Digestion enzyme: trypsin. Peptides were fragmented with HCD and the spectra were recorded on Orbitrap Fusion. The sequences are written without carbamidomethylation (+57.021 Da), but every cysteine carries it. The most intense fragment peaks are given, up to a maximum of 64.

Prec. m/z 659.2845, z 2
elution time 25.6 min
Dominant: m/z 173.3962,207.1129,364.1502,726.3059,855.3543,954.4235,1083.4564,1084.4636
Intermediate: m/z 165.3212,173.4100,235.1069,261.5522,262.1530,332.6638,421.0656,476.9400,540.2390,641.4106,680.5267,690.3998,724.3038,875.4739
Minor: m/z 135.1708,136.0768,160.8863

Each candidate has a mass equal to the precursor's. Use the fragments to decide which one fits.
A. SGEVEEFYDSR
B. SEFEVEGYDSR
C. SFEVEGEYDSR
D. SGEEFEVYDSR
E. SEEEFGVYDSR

Choice C, SFEVEGEYDSR. Count the b and y ions that match: 2 for A, 5 for B, 8 for C, 2 for D and 2 for E.

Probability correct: 0.99
Peak annotations:
136.0768 imm Y
207.1129 a2
235.1069 b2
262.1530 y2
364.1502 b3
540.2390 y4
726.3059 y6
855.3543 y7
954.4235 y8
1083.4564 y9
1084.4636 y9 13C